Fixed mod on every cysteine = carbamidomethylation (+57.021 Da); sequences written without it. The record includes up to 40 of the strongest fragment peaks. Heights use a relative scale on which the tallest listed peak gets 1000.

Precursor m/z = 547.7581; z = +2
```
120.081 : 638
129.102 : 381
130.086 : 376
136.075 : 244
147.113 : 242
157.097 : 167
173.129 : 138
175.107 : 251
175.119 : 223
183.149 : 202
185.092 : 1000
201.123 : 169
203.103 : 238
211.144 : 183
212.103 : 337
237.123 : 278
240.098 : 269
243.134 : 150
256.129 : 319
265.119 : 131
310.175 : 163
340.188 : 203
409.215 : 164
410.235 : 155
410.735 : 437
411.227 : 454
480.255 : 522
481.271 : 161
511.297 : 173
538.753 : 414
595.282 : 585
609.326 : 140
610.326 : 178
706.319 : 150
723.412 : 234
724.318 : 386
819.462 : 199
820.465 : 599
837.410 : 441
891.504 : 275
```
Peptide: QELEDAFSR
Confidence in the match: 0.99
Share of listed intensity explained: 32% | Bond coverage: 6 of 8 | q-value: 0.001 | From protein: RRM domain-containing protein (DPMN_015125, A0A9D4NC80) | Measured neutral mass: 1093.502 Da | Residues the ladder does not order: Q1-E2, F7-S8
Fragment matches:
ion	m/z
y1	175.12
y3	409.22
y4	480.26
y5	595.28
y6	724.32
y7	837.41
y6-H2O	706.32
b2-H2O	240.10
precursor-H2O^2	538.75
immonium F	120.08

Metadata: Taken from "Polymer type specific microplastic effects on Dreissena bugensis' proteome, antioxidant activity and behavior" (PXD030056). This sample is of Dreissena rostriformis bugensis origin. Sample details: material: digestive gland. Proteolysis was carried out with trypsin. Instrument | Q Exactive HF-X.